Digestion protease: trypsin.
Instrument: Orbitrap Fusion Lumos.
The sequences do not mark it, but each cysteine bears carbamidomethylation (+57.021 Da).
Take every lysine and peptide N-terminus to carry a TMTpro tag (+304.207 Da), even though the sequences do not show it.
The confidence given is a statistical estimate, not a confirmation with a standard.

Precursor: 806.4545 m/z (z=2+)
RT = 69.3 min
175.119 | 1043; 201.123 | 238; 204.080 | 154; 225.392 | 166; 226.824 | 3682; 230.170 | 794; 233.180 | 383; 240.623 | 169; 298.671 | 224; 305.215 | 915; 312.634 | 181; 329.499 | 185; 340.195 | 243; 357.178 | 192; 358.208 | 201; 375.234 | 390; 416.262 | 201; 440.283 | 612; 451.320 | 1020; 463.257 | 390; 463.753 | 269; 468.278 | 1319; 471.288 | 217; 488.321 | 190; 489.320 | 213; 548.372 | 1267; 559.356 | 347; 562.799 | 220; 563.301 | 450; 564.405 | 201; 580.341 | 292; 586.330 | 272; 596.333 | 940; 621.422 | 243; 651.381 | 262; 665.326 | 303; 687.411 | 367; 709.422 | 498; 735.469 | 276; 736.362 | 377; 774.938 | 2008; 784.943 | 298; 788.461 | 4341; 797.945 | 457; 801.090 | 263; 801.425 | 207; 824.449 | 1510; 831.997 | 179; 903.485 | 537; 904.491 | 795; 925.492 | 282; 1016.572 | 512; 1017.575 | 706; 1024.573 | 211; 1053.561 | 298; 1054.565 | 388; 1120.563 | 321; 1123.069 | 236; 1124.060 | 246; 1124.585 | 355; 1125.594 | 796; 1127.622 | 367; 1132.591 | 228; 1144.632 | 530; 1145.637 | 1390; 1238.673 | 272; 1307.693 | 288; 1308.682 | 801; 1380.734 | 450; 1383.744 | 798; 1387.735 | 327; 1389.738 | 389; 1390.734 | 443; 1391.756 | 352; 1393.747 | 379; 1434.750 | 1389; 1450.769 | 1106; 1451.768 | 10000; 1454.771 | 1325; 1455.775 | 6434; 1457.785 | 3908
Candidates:
  YQLDTQALSLR (99%)
Chemical formula: C65[13C]7H119N17[15N]2O22
Calculated monoisotopic mass: 1610.8953 Da
Error: -0.5 ppm
Bonds covered: 9 of 10
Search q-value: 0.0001
Neutral mass: 1610.894 Da
Order not shown by the fragments: S9-L10
Fragment assignments: y1 at 175.119, intact tag at 305.215, internal QLD at 357.178, y3-NH3 at 358.208, y3 at 375.234, a1 at 440.283, b1 at 468.278, y4-NH3 at 471.288, y4 at 488.321, y5 at 559.356, b2 at 596.333, y6 at 687.411, b3 at 709.422, y7 at 788.461, parent-NH3++ at 797.945, b4 at 824.449, y8 at 903.485, b5 at 925.492, y9 at 1016.572, b6 at 1053.561, b6 isotope at 1054.565, b7 at 1124.585, y10-NH3 at 1127.622, y10 at 1144.632, b9-NH3 at 1307.693